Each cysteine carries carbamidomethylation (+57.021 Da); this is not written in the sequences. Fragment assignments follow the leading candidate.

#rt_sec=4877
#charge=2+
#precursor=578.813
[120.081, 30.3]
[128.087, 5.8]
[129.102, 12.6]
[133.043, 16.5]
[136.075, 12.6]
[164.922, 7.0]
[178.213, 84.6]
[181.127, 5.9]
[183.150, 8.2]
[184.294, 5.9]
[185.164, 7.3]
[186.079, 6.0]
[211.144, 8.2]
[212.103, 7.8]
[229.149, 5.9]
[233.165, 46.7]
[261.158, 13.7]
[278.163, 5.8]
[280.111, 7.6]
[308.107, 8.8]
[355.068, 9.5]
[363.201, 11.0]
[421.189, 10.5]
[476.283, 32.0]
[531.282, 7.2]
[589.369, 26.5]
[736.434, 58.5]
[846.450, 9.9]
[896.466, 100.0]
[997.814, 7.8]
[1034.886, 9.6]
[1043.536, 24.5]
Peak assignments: y7 at 896.466, y6 at 736.434, a2 at 233.165, y4 at 476.283, imm F at 120.081, y5 at 589.369, y8 at 1043.536, imm C(cam) at 133.043, b2 at 261.158, y3 at 363.201, b3 at 421.189, internal FC at 308.107, internal FC-CO at 280.111
Top hit: IFCFILSTR [near certain, 99%]
Mods: only the fixed ones | Calculated monoisotopic mass: 1155.6111 Da | Matched intensity: 63% | Bonds covered: 6 of 8 | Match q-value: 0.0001 | Protein match: Helicase SRCAP (SRCAP, Q6ZRS2) | Protein positions: 2111-2119 | Protein's organism: Homo sapiens | Precursor neutral mass: 1155.611 Da | Residues whose order the peaks leave open: S7-R9

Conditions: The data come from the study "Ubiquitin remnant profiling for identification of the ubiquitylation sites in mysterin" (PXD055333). The sample derives from Homo sapiens. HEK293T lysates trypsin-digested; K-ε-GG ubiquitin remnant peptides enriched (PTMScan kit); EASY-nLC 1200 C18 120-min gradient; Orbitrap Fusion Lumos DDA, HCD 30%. Recorded for this sample: strain: HEK293T; material: cells; genotype: mysterin RING finger and RZ finger mutant (H4014N/H4509A) overexpression; extract: K-ε-GG ubiquitin remnant peptide enrichment. Proteolytic enzyme: trypsin. The measurements used Orbitrap Fusion Lumos as the mass spectrometer and HCD for fragmentation.